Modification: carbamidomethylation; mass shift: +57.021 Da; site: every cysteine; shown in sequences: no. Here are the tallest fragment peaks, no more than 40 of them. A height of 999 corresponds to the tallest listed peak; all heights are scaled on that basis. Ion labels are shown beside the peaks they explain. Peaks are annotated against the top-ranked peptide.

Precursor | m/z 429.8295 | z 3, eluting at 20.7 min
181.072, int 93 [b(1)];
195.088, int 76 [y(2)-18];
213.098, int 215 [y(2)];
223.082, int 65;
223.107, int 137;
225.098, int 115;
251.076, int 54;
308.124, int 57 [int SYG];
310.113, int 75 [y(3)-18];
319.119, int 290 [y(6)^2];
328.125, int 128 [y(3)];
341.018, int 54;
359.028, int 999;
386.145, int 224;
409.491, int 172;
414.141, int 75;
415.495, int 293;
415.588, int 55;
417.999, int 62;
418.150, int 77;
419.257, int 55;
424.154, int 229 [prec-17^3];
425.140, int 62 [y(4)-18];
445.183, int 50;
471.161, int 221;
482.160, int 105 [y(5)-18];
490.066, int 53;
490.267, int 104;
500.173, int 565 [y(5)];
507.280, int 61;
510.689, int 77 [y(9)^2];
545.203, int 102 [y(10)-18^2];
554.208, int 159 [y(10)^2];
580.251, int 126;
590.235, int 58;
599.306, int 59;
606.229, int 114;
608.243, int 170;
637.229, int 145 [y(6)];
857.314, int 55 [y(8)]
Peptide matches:
1. [Carbamyl]-HSYGYHGDDGH, confident, 99%
Chemical formula: C54H66N18O20
Monoisotopic mass: 1286.4701 Da
Error: -2.6 ppm
Backbone bonds with an ion: 7 of 10
Residues whose order the peaks leave open: G4-Y5, G7-D8, G10-H11

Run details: The biological source of the sample is Homo sapiens. The sample: strain: BT-474; material: cultured breast cancer cells; extract: full proteome, hydrophilic strong anion exchange fractionation; fraction: 24. Fragmented using HCD.